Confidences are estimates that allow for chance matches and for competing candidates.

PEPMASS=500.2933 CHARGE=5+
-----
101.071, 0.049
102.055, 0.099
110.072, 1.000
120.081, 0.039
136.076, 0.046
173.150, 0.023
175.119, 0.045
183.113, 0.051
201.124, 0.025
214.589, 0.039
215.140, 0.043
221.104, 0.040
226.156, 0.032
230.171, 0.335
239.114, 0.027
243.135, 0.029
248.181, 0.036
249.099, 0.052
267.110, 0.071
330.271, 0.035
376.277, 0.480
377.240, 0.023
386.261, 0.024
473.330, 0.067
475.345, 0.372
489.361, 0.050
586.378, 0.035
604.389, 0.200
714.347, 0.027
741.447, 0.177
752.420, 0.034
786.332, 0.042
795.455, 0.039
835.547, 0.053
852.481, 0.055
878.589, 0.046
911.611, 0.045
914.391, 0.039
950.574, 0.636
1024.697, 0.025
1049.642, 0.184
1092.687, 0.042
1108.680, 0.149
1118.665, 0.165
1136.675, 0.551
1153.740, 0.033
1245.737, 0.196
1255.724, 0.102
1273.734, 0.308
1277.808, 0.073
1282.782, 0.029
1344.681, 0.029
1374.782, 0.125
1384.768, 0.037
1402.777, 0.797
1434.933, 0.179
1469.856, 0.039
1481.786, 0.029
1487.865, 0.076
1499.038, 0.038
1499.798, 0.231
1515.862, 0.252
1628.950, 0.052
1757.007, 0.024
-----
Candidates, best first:
#1 [+229.1629]-FTK[+229.1629]DVSHEIIQHEVK[+229.1629], probability 99%
Modified residues: a TMT 6/10/11-plex tag on the N-terminus, a TMT 6/10/11-plex tag on K3 and a TMT 6/10/11-plex tag on K15; Calculated monoisotopic mass: 2496.4309 Da; Matched intensity: 82%; Measured neutral mass: 2496.430 Da; Stretches of unproven order: T2-K3
Ion assignments:
mz,ion
376.277,y1+ +K[+229.1629]
475.345,y2+ +V
604.389,y3+ +E
741.447,y4+ +H
377.240,b1+ +[+229.1629]-F
835.547,b3+ +TK[+229.1629]
950.574,b4+ +D
1049.642,b5+ +V
1136.675,b6+ +S
1273.734,b7+ +H
1402.777,b8+ +E
1515.862,b9+ +I
1628.950,b10+ +I
1757.007,b11+ +Q
586.378,y3-H2O+
852.481,y5-NH3+
1118.665,b6-H2O+
1255.724,b7-H2O+
1384.768,b8-H2O+
1108.680,a6+
1245.737,a7+
1374.782,a8+
1487.865,a9+
215.140,internal EI-CO
239.114,internal HE-CO
243.135,internal EI
249.099,internal HE-H2O
267.110,internal HE
101.071,Q immonium
102.055,E immonium
110.072,H immonium
120.081,F immonium
230.171,whole tag

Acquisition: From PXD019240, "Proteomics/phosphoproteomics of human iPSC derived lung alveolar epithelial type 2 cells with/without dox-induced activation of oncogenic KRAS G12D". This sample is of Homo sapiens origin. The sample: strain: iPSC line with NKX2-1 GFP and SFTPC tdTomato reporters; material: iPSC-derived alveolar epithelial type 2 cells; genotype: doxycycline-inducible KRAS G12D in AAVS1; extract: whole proteome; tmt mix: doxycycline vs vehicle. Digestion protease: trypsin. These spectra were measured on Q Exactive HF-X. Fragment peaks have been charge-reduced to 1+ wherever their charge could be determined.